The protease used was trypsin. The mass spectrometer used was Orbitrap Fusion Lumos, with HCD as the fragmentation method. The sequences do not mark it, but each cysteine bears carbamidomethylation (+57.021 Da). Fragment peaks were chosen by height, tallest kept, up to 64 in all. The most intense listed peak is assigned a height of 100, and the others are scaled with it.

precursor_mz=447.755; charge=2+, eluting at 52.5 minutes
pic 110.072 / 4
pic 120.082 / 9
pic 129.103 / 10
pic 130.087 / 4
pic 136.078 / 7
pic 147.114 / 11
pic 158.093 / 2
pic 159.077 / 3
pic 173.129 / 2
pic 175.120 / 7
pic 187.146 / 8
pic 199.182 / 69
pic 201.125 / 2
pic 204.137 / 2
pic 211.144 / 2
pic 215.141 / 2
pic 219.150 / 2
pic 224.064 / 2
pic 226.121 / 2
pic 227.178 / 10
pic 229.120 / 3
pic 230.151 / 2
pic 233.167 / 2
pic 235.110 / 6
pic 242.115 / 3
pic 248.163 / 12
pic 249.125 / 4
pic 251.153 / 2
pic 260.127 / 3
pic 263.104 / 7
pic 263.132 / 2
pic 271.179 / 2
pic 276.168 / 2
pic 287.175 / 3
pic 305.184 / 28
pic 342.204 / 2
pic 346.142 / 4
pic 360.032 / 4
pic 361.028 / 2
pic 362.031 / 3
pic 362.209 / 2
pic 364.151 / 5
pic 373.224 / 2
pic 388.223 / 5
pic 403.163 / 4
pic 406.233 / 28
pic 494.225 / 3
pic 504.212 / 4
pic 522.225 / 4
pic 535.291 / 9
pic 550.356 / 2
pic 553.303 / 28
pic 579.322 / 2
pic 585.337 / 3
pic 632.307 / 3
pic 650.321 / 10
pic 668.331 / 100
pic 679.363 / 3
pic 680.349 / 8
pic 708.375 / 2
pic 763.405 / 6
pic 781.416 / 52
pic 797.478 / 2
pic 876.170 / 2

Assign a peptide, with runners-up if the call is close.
{"LLDFTGTK": "99%"}

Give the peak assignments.
| m/z | ion |
|---|---|
| 668.331 | y6+ |
| 199.182 | a2+ |
| 781.416 | y7+ |
| 553.303 | y5+ |
| 406.233 | y4+ |
| 305.184 | y3+ |
| 248.163 | y2+ |
| 147.114 | y1+ |
| 650.321 | y6-H2O+ |
| 129.103 | y1-H2O+ |
| 227.178 | b2+ |
| 535.291 | y5-H2O+ |
| 120.082 | imm. F |
| 263.104 | int(DF) |
| 763.405 | y7-H2O+ |
| 235.110 | int(DF-CO) |
| 364.151 | int(DFT) |
| 388.223 | y4-H2O+ |
| 249.125 | int(FT) |
| 346.142 | int(DFT-H2O) |
| 130.087 | y1-NH3+ |
| 159.077 | int(TG) |
| 287.175 | y3-H2O+ |
| 260.127 | int(TGT) |
| 229.120 | int(LD) |
| 242.115 | int(TGT-H2O) |
| 230.151 | y2-H2O+ |
| 201.125 | int(LD-CO) |
| 342.204 | b3+ |

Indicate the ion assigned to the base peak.
The ion y6+ accounts for m/z 668.331: the last 6 residues (DFTGTK), charge 1+.

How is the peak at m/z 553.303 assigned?
The m/z 553.303 peak is y5+, meaning the last 5 residues (FTGTK), charge 1+.

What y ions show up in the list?
y1, y2, y3, y4, y5, y6 and y7.